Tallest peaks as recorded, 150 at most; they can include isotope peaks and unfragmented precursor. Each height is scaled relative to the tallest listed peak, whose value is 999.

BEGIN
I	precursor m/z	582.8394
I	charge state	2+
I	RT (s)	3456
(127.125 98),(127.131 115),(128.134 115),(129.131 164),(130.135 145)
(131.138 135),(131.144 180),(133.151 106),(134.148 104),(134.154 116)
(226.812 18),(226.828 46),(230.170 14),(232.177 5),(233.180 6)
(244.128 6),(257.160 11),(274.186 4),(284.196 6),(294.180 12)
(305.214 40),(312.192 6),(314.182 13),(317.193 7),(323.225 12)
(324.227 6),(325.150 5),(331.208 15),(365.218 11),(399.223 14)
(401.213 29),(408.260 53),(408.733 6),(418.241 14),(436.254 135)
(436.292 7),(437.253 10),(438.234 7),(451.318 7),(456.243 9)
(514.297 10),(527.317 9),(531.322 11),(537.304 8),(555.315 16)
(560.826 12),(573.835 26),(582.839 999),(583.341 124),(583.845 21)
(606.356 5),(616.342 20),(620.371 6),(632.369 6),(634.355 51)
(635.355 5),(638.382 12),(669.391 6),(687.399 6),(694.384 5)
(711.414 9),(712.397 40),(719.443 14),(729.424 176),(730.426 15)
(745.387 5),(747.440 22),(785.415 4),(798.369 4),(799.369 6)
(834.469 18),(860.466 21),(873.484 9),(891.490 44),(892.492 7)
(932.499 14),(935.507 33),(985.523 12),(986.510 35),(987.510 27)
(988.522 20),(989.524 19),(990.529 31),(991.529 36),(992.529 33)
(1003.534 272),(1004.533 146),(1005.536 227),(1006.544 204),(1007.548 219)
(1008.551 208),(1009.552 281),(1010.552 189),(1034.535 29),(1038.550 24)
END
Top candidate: (tmtpro)-MPTISGVR
Est. probability: 0.99
Other contenders: none
Chemical formula: C44[13C]7H90N12[15N]2O14S; Calculated monoisotopic mass: 1163.6657 Da; From protein: Glutamine--tRNA ligase (glnS, Q6MN89); Measured neutral mass: 1163.664 Da; Stretches of unproven order: V7-R8
Fragment assignments:
274.186: y2
331.208: y3
418.241: y4
531.322: y5
632.369: y6
729.424: y7
365.218: y7^2
436.254: b1
634.355: b3
747.440: b4
834.469: b5
891.490: b6
257.160: y2-17
314.182: y3-17
401.213: y4-17
514.297: y5-17
711.414: y7-18
712.397: y7-17
616.342: b3-18
873.484: b6-18
408.260: a1
606.356: a3
719.443: a4
573.835: p-18^2
582.839: p^2
244.128: int(SGV)
294.180: int(PTI-18)
312.192: int(PTI)
399.223: int(PTIS)
456.243: int(PTISG)
555.315: int(PTISGV)
305.214: tag ion
127.125: tag reporter
127.131: tag reporter
128.134: tag reporter
129.131: tag reporter
130.135: tag reporter
131.138: tag reporter
131.144: tag reporter
133.151: tag reporter
134.148: tag reporter
134.154: tag reporter
437.253: b1 isotope
583.341: p^2 isotope
583.845: p^2 2nd isotope
635.355: b3 isotope
730.426: y7 isotope
892.492: b6 isotope

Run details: Source organism: Bdellovibrio bacteriovorus HD100. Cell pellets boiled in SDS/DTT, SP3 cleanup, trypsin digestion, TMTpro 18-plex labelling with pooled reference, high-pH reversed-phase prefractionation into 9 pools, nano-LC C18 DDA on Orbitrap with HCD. Experimental condition: strain: HD100 and K-12 MG1655; material: cell pellet; genotype: wild type; medium: Ca/HEPES buffer. For digestion, trypsin was used. Spectrometer: Orbitrap Fusion Lumos.